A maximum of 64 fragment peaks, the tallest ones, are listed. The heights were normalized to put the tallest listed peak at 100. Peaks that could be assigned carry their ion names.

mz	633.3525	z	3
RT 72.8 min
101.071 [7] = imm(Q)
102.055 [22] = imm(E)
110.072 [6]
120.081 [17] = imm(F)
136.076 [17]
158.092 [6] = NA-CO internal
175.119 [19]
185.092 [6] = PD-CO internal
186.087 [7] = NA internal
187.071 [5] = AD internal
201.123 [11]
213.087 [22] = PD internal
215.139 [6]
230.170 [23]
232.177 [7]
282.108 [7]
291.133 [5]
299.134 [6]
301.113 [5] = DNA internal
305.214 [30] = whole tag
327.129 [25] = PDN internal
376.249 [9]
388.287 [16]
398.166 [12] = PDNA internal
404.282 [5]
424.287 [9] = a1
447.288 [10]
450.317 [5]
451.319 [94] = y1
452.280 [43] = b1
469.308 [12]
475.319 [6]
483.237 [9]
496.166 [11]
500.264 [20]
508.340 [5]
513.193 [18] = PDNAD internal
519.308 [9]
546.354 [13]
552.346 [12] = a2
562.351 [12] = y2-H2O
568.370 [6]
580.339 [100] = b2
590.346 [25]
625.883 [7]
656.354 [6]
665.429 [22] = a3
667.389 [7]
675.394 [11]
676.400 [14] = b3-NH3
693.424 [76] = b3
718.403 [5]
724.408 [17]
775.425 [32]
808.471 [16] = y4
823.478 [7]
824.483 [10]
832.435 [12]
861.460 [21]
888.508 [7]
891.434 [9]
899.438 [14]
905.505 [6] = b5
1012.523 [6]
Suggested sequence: [TMTpro]-FQLPDNADLEK[TMTpro] (almost certain, 98%)
Mods: a TMTpro tag on the N-terminus and a TMTpro tag on K11
Formula: C73[13C]14H138N16[15N]4O26
Calculated mass: 1897.0442 Da
Error: -4.5 ppm
Source protein: 17.7 kDa class II heat shock protein (HSP17.7, O81822)
Neutral mass: 1897.036 Da

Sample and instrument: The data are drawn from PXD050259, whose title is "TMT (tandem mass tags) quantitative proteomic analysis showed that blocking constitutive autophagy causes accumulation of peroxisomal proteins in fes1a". The sample material stems from Arabidopsis thaliana. Digested with trypsin. Measured on Q Exactive HF (HCD).